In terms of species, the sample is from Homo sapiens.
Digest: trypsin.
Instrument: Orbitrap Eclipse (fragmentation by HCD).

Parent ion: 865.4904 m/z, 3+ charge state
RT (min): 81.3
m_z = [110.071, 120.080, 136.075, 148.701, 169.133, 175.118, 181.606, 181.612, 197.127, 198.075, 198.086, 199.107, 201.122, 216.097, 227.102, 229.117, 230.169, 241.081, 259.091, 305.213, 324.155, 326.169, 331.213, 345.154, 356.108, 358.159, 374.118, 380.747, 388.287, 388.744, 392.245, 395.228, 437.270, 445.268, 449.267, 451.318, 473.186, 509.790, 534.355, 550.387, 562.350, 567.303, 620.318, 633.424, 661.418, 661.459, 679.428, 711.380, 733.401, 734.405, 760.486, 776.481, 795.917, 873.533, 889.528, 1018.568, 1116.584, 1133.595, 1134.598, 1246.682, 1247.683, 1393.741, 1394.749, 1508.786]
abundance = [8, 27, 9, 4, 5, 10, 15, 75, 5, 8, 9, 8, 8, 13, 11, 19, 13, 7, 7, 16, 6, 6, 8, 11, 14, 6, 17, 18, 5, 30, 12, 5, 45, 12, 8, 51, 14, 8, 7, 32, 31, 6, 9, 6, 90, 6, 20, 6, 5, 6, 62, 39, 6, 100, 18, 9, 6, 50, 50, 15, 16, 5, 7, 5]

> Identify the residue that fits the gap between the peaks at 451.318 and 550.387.
The match is valine (V): gap 99.069, residue mass 99.068.

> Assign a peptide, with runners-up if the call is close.
(tmtpro)-SGLVVEEDLFNTLPPEVK(tmtpro)
Certainty: very high, 99%

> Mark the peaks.
  873.533 y5
  661.418 b4
  760.486 b5
  451.318 y1
  1134.598 b8 M+1
  1133.595 b8
  437.270 y5^2
  776.481 y4
  550.387 y2
  562.350 b3
  388.744 y4^2
  120.080 F immonium
  679.428 y3
  229.117 internal VE
  889.528 b6
  374.118 internal EED
  305.213 tag ion
  1247.683 b9 M+1
  1246.682 b9
  473.186 internal VEED
  356.108 internal EED-18
  216.097 internal NT
  392.245 b1
  227.102 internal PE
  198.086 internal NT-18
  1018.568 b7
  199.107 internal PE-28
  449.267 b2
  201.122 internal VE-28
  331.213 y3-18^2
  534.355 a3
  1394.749 b10 M+1
  259.091 internal EE
  241.081 internal EE-18
  326.169 internal PEV
  324.155 internal PPE
  358.159 internal VEE
  633.424 a4
  1393.741 b10

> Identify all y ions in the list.
y1, y2, y3, y4 and y5.

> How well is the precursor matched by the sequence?
Since the calculated m/z is 865.4906, the error works out to -0.2 ppm.